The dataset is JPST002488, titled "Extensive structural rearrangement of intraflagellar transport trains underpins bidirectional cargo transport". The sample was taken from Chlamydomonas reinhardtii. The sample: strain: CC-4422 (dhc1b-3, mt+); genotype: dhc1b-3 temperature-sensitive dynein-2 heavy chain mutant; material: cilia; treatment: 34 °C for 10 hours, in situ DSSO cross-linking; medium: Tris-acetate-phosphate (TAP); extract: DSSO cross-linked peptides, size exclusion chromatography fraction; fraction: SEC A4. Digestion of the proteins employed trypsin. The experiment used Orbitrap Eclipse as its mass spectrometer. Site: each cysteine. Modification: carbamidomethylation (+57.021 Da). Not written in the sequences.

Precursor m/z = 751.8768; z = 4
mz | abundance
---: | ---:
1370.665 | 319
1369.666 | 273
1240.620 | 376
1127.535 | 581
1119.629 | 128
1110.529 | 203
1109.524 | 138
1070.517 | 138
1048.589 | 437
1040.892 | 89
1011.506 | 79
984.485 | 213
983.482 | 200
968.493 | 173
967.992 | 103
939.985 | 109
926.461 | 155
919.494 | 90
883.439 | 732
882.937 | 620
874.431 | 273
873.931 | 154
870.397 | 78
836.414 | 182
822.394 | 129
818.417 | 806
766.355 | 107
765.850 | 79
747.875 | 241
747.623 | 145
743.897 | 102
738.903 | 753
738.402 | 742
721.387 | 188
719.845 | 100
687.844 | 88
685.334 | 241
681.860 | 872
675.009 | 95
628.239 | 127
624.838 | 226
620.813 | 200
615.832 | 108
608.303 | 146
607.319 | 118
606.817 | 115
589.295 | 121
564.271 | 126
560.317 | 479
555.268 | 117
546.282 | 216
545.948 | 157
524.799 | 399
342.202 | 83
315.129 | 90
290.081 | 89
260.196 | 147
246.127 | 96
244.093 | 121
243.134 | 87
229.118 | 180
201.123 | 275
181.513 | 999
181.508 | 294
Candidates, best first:
#1 DLLEHIDFSGLECLNEAPNHGVANVLK: very high, 99%
Chemical formula: C131H206N36O43S
Calculated monoisotopic mass: 3003.4760 Da
Error: +0.7 ppm
Neutral mass: 3003.478 Da
Order not fixed by the main ion series: D1-L2, E4-H5, P18-V25, L26-K27
Fragment annotation: a2 (201.123); b2 (229.118); int LE (243.134); int NE (244.093); y2 (260.196); int EC (290.081); int NEA (315.129); b3 (342.202); y10^2 (524.799); y15^3 (545.948); y15^3+i (546.282); b10-18^2 (555.268); y11^2 (560.317); b10^2 (564.271); b5 (608.303); y12-18^2 (615.832); b11^2 (620.813); y12^2 (624.838); y13^2 (681.860); b12^2 (685.334); b6 (721.387); y14^2 (738.402); y14^2+i (738.903); precursor-17^4 (747.623); precursor-17^4+i (747.875); y15^2 (818.417); b7 (836.414); b15-17^2 (870.397); y16-18^2 (873.931); y16-17^2 (874.431); y16^2 (882.937); y16^2+i (883.439); y18^2 (967.992); y18^2+i (968.493); b8 (983.482); b8+i (984.485); y19^2 (1011.506); y10 (1048.589); b9 (1070.517); b10-18 (1109.524); y11 (1119.629); b10 (1127.535); b11 (1240.620); b12 (1369.666); b12+i (1370.665)